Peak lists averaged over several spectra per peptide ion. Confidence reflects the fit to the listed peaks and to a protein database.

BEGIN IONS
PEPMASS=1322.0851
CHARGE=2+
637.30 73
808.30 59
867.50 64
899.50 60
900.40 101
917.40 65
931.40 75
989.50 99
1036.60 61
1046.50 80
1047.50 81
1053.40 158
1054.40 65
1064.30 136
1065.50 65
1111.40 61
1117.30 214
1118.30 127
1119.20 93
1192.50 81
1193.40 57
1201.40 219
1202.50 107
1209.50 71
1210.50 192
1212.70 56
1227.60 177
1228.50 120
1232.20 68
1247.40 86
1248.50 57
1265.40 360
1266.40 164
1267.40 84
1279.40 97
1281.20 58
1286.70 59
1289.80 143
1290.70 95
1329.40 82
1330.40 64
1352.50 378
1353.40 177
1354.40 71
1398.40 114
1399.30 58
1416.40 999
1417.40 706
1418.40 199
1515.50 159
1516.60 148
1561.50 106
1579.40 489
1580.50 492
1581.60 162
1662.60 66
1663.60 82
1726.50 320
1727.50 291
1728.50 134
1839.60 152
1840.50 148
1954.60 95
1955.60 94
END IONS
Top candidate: VGNLFSADLFYSPDGEM(ox)FDVM(ox)EK (confidence 0.90)
PTMs: oxidation on M17 and oxidation on M21; Calculated monoisotopic mass: 2642.1557 Da; Bonds covered: 10 of 22
Fragment ions: 637.30 y5, 899.50 b9-H2O, 900.40 b9-NH3, 917.40 b9, 931.40 y7, 1046.50 b10-H2O, 1047.50 b10-NH3, 1064.30 b10, 1065.50 b10 M+1, 1117.30 y9, 1118.30 y9 M+1, 1209.50 b11-H2O, 1210.50 b11-NH3, 1232.20 y10, 1329.40 y11, 1330.40 y11 M+1, 1398.40 y12-H2O, 1416.40 y12, 1417.40 y12 M+1, 1561.50 y13-H2O, 1579.40 y13, 1580.50 y13 M+1, 1726.50 y14, 1727.50 y14 M+1, 1839.60 y15, 1840.50 y15 M+1, 1954.60 y16, 1955.60 y16 M+1

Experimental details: Sample: Escherichia coli. Fragmentation used: CID. Fragment tolerance: 0.5 m/z.